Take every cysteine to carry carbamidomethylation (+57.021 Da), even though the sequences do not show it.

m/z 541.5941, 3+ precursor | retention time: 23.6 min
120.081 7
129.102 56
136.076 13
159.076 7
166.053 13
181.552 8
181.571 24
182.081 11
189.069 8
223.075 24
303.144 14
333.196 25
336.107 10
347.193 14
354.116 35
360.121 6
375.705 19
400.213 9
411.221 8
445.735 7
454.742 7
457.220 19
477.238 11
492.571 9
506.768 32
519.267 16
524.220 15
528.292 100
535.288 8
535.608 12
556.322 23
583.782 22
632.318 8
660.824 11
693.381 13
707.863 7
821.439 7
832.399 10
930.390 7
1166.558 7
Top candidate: SRAQLHGASEEPGHF, 0.99
Modifications: none
Chemical formula: C69H103N23O23
Calculated mass: 1621.7597 Da
Precursor mass error: +0.5 ppm
Share of listed intensity explained: 32%
Cleavages seen: 9 of 14
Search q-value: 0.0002
Residues the ladder does not order: S1-L5, H14-F15
Annotation:
120.081 7 imm F
129.102 56 unknown
136.076 13 unknown
159.076 7 unknown
166.053 13 unknown
181.552 8 unknown
181.571 24 unknown
182.081 11 unknown
189.069 8 unknown
223.075 24 unknown
303.144 14 y2
333.196 25 unknown
336.107 10 unknown
347.193 14 b6^2
354.116 35 unknown
360.121 6 unknown
375.705 19 b7^2
400.213 9 unknown
411.221 8 b8^2
445.735 7 b9-18^2
454.742 7 b9^2
457.220 19 y4
477.238 11 unknown
492.571 9 unknown
506.768 32 unknown
519.267 16 b10^2
524.220 15 unknown
528.292 100 unknown
535.288 8 unknown
535.608 12 unknown
556.322 23 b5
583.782 22 b11^2
632.318 8 b12^2
660.824 11 b13^2
693.381 13 b6
707.863 7 unknown
821.439 7 b8
832.399 10 unknown
930.390 7 y9
1166.558 7 b11

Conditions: The biological source of the sample is Homo sapiens. The protease used was chymotrypsin. Instrument: Orbitrap Eclipse; fragmentation: HCD.